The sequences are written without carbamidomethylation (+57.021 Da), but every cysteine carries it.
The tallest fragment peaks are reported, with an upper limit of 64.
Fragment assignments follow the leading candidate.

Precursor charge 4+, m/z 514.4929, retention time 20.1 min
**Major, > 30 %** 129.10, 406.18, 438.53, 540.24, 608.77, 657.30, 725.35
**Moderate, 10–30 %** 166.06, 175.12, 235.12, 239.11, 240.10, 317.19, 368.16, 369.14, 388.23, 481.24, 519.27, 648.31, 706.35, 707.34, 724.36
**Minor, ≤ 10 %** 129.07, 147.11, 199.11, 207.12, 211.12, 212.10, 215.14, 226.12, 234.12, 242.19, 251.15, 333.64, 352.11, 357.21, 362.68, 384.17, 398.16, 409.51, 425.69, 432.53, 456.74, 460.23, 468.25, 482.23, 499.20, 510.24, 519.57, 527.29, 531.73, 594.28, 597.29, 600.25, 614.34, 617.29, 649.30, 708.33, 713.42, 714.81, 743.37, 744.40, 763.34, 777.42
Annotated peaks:
| m/z | ion |
|---|---|
| 175.12 | y1 |
| 207.12 | internal-PH-CO |
| 235.12 | internal-PH |
| 239.11 | b2-H2O |
| 240.10 | b2-NH3 |
| 242.19 | internal-LK |
| 317.19 | y3 |
| 357.21 | internal-LKD |
| 362.68 | b6-H2O^2+ |
| 368.16 | b3-H2O |
| 369.14 | b3-NH3 |
| 388.23 | y4 |
| 406.18 | y10^3+ |
| 438.53 | y11^3+ |
| 460.23 | y8^2+ |
| 481.24 | b4-H2O |
| 482.23 | b4-NH3 |
| 510.24 | p-NH3^4+ |
| 519.27 | y5 |
| 519.57 | y13^3+ |
| 531.73 | y9-NH3^2+ |
| 540.24 | y9^2+ |
| 600.25 | y10-NH3^2+ |
| 608.77 | y10^2+ |
| 648.31 | y6 |
| 657.30 | y11^2+ |
| 714.81 | y12^2+ |
| 724.36 | b6-H2O |
| 725.35 | b6-NH3 |
| 763.34 | y7 |
Match: QQELKDPHCRDEMAAAR
Match confidence: 99%
Modifications: only the fixed ones
Chemical formula: C82H135N29O29S2
Share of listed intensity explained: 72%
Cleavages seen: 12 of 16
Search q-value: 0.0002
Taxon: Homo sapiens
Measured neutral mass: 2053.942 Da

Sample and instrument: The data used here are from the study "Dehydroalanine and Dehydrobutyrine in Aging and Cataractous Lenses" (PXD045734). Derived from Homo sapiens. Sample details: material: lens fiber cells; extract: urea-insoluble fraction. Protease used: trypsin. Spectra were recorded on Q Exactive using HCD fragmentation.